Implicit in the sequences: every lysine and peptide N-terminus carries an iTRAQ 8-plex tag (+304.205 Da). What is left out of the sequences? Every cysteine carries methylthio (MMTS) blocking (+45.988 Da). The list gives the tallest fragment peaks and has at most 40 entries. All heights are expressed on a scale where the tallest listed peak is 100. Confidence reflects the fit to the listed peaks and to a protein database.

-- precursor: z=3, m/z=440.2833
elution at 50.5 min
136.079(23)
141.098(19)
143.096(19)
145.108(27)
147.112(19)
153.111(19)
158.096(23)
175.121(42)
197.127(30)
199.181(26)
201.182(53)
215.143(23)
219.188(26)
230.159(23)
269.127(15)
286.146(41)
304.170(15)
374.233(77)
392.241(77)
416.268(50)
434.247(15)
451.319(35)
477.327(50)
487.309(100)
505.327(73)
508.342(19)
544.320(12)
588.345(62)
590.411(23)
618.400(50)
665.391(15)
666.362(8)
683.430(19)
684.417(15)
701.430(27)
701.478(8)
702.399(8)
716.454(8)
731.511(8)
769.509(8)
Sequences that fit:
- SLILTALQR, 0.99
Calculated monoisotopic mass: 1317.8287 Da; Explained intensity: 48%; Bonds covered: 6 of 8; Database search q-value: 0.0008; Protein match: Importin-4 (IPO4, Q8TEX9); Position in protein: 82-90; Observed mass: 1317.828 Da; Residues the ladder does not order: T5-A6, L7-Q8
Explained peaks:
y1 +R 175.121
y3 +LQ 416.268
y5 +TA 588.345
y6 +L 701.430
b1 +S 392.241
b2 +L 505.327
b4 +IL 731.511
y2-NH3 286.146
y6-H2O 683.430
y6-NH3 684.417
b2-H2O 487.309
a2 477.327
a3 590.411

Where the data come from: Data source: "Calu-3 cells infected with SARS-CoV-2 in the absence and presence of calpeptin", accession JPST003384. organism=Homo sapiens. The sample: strain: Calu-3; material: cells. Digestion protease: trypsin. Note that the instrument was TripleTOF 5600.